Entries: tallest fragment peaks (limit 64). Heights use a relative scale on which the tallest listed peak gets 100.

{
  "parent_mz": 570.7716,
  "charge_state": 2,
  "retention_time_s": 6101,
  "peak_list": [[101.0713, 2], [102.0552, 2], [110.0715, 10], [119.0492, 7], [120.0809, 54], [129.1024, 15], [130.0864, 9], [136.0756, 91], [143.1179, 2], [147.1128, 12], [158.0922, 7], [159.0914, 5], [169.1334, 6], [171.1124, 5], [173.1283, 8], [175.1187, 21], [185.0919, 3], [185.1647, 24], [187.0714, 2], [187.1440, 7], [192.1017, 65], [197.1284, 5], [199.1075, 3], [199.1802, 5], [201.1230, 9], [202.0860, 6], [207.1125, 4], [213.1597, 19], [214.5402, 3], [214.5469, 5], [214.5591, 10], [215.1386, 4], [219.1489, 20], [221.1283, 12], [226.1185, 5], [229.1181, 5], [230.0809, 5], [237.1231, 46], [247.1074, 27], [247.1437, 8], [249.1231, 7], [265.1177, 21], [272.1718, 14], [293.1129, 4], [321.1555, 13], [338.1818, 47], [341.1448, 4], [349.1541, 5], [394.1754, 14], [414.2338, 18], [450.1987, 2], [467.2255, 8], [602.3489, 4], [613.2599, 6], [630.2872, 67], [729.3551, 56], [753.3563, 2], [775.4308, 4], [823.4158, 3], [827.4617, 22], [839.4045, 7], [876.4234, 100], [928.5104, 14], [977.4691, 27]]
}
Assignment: YTFVYEYR
Match probability: 99%
Intensity explained: 64%
Bond coverage: 7 of 7
Assigned peaks:
ion	m/z
y6	876.4234
immonium Y	136.0756
y4	630.2872
y5	729.3551
immonium F	120.0809
y2	338.1818
a2	237.1231
b2-H2O	247.1074
y7	977.4691
y1	175.1187
b2	265.1177
int(FV-CO)	219.1489
b3-H2O	394.1754
y2-NH3	321.1555
int(TF-CO)	221.1283
y3	467.2255
int(FV)	247.1437
int(TF)	249.1231
y1-NH3	158.0922
y4-NH3	613.2599
int(YE)	293.1129
immonium E	102.0552
y3-NH3	450.1987

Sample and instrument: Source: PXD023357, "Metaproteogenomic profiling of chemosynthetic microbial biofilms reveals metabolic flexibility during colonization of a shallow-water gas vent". Recorded for this sample: organism: microbial mat metagenome (Epsilon- and Gammaproteobacteria); material: filamentous microbial biofilm; setting: shallow-water marine gas vent, about 3 m depth; extract: total protein, Laemmli buffer and urea, in-gel trypsin digest; method: label-free nanoLC-MS/MS, C18, Q Exactive HF, data-dependent acquisition. The proteins were cleaved with trypsin.